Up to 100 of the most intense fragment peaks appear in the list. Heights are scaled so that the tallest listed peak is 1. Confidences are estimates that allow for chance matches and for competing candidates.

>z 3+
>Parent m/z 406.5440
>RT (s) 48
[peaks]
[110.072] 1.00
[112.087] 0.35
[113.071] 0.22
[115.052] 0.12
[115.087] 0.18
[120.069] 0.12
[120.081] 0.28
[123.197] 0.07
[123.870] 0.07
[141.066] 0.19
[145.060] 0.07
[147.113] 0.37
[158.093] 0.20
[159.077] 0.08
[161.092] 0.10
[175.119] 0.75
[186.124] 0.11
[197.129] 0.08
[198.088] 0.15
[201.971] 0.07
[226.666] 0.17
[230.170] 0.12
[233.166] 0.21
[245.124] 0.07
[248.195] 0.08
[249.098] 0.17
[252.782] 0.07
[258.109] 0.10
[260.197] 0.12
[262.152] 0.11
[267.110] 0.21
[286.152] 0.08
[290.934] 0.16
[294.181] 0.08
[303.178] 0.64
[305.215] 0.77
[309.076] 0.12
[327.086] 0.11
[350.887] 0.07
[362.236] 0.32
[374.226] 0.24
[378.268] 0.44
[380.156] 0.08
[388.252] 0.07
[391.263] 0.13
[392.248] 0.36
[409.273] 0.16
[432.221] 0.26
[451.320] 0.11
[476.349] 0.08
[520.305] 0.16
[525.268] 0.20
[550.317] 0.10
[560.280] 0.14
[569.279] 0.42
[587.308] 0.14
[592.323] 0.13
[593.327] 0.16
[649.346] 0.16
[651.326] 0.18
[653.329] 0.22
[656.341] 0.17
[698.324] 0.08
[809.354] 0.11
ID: [+304.2071]-SQEHEQR
Assignment confidence: confident
Molecular formula: C43[13C]7H81N15[15N]2O18
Calculated mass: 1216.6121 Da
Explained intensity: 42%
Protein: Cytoskeleton-associated protein 4 (CKAP4, Q07065)
Organism: Homo sapiens
Order not shown by the fragments: none
Annotation:
  110.07 H immonium
  112.09 R-NH3 immonium
  158.09 y1-NH3
  175.12 y1
  286.15 y2-NH3
  303.18 y2
  305.22 cleaved tag
  392.25 b1
  432.22 y3
  520.31 b2
  569.28 y4
  649.35 b3
  698.32 y5
  809.35 y6-NH3

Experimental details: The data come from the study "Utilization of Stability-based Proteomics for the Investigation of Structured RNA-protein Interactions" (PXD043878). The sample was taken from Homo sapiens. Digestion was done with trypsin. Fragmentation was carried out by HCD, with Orbitrap Exploris 480 as the instrument.